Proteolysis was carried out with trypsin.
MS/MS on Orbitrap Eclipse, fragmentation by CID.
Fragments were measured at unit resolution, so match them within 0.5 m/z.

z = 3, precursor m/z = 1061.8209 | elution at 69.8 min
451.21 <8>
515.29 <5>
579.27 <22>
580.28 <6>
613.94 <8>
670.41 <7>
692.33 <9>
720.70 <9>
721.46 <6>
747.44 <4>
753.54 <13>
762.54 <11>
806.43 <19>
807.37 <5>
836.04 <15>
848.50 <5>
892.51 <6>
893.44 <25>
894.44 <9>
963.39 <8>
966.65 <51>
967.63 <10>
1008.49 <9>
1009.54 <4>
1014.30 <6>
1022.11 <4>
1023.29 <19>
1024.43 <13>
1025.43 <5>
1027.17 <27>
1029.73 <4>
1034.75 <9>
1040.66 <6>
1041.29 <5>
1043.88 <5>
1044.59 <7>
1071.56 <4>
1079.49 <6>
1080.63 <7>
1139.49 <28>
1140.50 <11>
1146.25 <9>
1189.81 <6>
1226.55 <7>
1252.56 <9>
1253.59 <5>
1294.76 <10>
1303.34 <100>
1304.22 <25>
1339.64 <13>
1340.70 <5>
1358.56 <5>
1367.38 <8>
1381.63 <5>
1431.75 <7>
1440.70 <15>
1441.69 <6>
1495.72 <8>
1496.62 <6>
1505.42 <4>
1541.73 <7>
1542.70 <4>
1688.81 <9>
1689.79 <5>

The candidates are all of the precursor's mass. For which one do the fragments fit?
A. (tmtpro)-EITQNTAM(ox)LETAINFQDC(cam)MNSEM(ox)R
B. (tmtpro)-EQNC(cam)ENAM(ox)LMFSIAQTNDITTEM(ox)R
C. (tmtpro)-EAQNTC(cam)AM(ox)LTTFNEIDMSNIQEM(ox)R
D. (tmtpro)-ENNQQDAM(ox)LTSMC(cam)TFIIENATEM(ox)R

(C)

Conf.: confident
Fragment assignments: 451.21 y3 +EM(ox)R, 579.27 y4 +Q, 692.33 y5 +I, 806.43 y6 +N, 893.44 y7 +S, 1024.43 y8 +M, 1139.49 y9 +D, 1252.56 y10 +I, 1381.63 y11 +E, 1495.72 y12 +N, 747.44 b4, 848.50 b5 +T, 1008.49 b6 +C(cam), 1079.49 b7 +A, 1226.55 b8 +M(ox), 1339.64 b9 +L, 1440.70 b10 +T, 1541.73 b11 +T, 1688.81 b12 +F, 966.65 b14 2+ +NE, 1023.29 b15 2+ +I, 1080.63 b16 2+ +D, 1146.25 b17 2+ +M, 1303.34 b20 2+ +SNI, 1431.75 b22 2+ +QE, 1505.42 b23 2+ +M(ox), 836.04 b12-H2O 2+, 1071.56 b16-H2O 2+, 580.28 y4 iso1, 807.37 y6 iso1, 894.44 y7 iso1, 1009.54 b6 iso1, 1025.43 y8 iso1, 1140.50 y9 iso1, 1253.59 y10 iso1, 1340.70 b9 iso1, 1441.69 b10 iso1, 1496.62 y12 iso1, 1542.70 b11 iso1, 1689.79 b12 iso1